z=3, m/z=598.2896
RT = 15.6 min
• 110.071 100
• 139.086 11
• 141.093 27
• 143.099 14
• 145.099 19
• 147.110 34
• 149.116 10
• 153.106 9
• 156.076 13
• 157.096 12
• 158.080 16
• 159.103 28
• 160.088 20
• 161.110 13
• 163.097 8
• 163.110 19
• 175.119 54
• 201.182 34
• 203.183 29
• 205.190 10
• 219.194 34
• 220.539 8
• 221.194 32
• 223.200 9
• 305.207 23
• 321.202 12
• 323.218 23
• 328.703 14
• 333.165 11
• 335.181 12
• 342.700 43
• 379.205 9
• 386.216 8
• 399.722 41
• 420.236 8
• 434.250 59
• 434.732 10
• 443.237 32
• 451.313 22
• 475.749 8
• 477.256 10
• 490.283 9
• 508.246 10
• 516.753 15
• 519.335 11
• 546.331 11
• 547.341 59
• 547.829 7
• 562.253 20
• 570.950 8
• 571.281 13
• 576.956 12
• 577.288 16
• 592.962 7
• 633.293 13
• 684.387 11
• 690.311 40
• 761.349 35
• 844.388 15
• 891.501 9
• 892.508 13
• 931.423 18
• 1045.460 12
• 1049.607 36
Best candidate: (+304.21)-ELHNSM(+15.99)AGAGTNDR
Conf.: secure
Modifications: an iTRAQ 8-plex tag on the N-terminus and oxidation on M6 | Chemical formula: C64[13C]7H117N24[15N]O27S | Bonds covered: 10 of 13 | Source protein: Annexin (C7M84_020853, A0A3R7QA34) | Organism: Penaeus vannamei | Neutral mass: 1791.847 Da | Residues the ladder does not order: G10-D13
Peak assignments: 110.071 (imm(H)), 547.341 (b2), 434.250 (b1), 175.119 (y1), 342.700 (b3^2), 399.722 (b4^2), 690.311 (y7), 761.349 (y8), 443.237 (b5^2), 562.253 (y5), 931.423 (y10-CH4SO), 577.288 (precursor-CH4SO^3 13C), 844.388 (y9-CH4SO), 516.753 (b6^2), 633.293 (y6), 1045.460 (y11-CH4SO), 576.956 (precursor-CH4SO^3), 684.387 (b3), 519.335 (a2), 508.246 (b6-NH3^2)

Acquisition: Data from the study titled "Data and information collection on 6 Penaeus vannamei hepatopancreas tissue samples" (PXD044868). Biological source: Penaeus vannamei. Sample details: material: hepatopancreas; treatment: white spot syndrome virus infection; time: 12 h post infection. Cleavage enzyme: trypsin. Tandem mass spectra were obtained on Q Exactive HF.